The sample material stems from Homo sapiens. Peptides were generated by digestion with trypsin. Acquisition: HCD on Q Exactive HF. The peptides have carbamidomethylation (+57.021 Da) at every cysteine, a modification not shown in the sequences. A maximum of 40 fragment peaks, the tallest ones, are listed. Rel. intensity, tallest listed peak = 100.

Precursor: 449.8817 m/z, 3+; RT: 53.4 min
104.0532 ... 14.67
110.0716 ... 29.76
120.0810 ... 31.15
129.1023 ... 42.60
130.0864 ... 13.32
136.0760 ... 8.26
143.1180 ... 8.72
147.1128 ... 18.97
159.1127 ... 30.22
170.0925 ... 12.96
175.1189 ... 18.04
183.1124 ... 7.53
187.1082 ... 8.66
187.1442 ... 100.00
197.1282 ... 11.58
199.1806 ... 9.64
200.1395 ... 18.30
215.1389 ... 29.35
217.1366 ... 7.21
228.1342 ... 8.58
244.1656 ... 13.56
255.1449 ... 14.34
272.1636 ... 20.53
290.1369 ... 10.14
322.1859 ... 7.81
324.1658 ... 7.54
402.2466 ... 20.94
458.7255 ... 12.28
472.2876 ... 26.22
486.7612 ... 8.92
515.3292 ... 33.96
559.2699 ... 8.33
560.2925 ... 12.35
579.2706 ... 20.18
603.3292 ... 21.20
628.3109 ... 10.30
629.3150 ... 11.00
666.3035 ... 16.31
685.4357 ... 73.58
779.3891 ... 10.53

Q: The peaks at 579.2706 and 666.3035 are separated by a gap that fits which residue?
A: A residue mass of 87.0320, that of serine (S), matches the observed gap of 87.0329.

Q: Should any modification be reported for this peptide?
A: No reportable modification.

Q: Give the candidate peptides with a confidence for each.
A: {"NMSVHLSPCFR": "99%"}

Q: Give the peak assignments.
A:
m/z 104.0532: imm(M)
m/z 110.0716: imm(H)
m/z 120.0810: imm(F)
m/z 175.1189: y1+
m/z 290.1369: y4++
m/z 322.1859: y2+
m/z 324.1658: internal SVH
m/z 458.7255: y7++
m/z 579.2706: y4+
m/z 666.3035: y5+
m/z 779.3891: y6+

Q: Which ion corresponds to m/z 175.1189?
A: mz=175.1189; ion=y1+; description=the last residue (R), charge 1+

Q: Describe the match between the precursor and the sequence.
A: The m/z calculates to 449.8814, so the error is +0.7 ppm.